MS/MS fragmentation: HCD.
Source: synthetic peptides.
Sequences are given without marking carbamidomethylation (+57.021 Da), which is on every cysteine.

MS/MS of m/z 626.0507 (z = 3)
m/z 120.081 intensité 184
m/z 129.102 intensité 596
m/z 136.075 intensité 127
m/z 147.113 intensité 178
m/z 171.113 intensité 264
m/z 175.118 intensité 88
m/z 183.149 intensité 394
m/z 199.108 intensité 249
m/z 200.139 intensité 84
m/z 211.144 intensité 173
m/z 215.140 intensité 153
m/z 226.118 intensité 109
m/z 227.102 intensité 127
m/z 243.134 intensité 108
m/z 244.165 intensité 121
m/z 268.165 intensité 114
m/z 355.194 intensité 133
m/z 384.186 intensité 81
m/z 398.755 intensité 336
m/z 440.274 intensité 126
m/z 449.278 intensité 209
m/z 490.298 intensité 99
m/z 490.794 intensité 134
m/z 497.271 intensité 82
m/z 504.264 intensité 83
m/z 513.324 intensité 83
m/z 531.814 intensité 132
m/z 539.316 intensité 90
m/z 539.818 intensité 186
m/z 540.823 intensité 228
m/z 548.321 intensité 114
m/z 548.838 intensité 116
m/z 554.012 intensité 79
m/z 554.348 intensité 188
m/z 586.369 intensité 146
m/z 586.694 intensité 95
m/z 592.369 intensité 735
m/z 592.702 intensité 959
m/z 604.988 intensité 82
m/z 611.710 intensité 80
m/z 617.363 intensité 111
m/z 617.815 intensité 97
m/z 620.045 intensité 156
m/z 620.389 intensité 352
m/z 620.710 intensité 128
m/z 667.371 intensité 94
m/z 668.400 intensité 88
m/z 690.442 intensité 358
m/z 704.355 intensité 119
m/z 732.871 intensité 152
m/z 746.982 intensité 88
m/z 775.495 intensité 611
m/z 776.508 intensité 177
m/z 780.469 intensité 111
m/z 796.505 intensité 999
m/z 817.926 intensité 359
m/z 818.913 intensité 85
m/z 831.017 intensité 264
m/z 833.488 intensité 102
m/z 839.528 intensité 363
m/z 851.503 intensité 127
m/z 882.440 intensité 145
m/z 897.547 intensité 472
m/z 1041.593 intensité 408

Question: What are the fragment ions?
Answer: 129.102 [y1-H2O], 147.113 [y1], 171.113 [a2], 183.149 [internal PL-CO], 199.108 [b2], 200.139 [internal AK], 211.144 [internal PL], 226.118 [internal PQ], 384.186 [b4], 398.755 [y7^2], 440.274 [y8-H2O^2], 449.278 [y8^2], 490.298 [b10^2], 497.271 [b5], 513.324 [y9^2], 531.814 [b11-H2O^2], 540.823 [b11^2], 548.838 [y10^2], 586.369 [y5], 592.369 [y17^3], 592.702 [y17^3+i], 620.045 [precursor-H2O^3], 667.371 [b7], 690.442 [y13^2], 746.982 [y14^2], 775.495 [y15^2], 780.469 [b8], 796.505 [y7], 831.017 [y16-NH3^2], 833.488 [b9-H2O], 839.528 [y16^2], 851.503 [b9], 897.547 [y8]

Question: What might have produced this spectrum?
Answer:
1. TPQGIGLLAKTPLSRPVK, 0.99